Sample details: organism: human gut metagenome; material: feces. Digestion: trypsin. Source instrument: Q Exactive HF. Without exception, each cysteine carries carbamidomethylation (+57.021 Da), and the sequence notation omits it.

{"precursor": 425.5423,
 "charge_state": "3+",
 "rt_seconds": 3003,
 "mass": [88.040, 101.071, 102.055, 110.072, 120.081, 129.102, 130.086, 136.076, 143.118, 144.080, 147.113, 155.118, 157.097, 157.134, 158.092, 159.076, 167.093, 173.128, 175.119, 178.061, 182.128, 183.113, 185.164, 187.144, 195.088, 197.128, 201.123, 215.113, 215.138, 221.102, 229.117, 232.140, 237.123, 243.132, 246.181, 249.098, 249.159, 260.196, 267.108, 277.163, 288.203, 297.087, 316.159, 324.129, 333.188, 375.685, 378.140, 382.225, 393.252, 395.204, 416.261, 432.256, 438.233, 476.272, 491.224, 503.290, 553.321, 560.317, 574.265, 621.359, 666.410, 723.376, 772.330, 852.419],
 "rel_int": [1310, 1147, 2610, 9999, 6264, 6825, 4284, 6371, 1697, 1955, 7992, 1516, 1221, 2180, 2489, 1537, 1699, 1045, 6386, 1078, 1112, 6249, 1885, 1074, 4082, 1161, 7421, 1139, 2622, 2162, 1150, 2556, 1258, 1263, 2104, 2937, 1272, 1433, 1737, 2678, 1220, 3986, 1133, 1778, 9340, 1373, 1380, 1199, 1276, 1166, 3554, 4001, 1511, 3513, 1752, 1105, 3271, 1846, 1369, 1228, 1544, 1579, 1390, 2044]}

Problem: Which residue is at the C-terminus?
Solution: Arginine [R].

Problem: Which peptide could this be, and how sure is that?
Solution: DLGHEYGAVTGR, 99%

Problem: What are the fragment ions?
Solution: {"175.119": "y1", "232.140": "y2", "333.188": "y3", "432.256": "y4", "503.290": "y5", "560.317": "y6", "723.376": "y7", "852.419": "y8", "229.117": "b2", "772.330": "b7", "158.092": "y1-NH3", "215.113": "y2-NH3", "316.159": "y3-NH3", "88.040": "a1", "201.123": "a2", "324.129": "int(GHE)", "102.055": "immonium E", "110.072": "immonium H", "136.076": "immonium Y"}

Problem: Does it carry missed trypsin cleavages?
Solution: No site was missed.

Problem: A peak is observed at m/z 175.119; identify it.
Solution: Peak m/z 175.119 -> y1: the last residue (R), charge 1+.

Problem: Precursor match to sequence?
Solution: Calculated m/z 425.5423 implies an error of 0.0 ppm.

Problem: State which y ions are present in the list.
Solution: y1, y2, y3, y4, y5, y6, y7 and y8.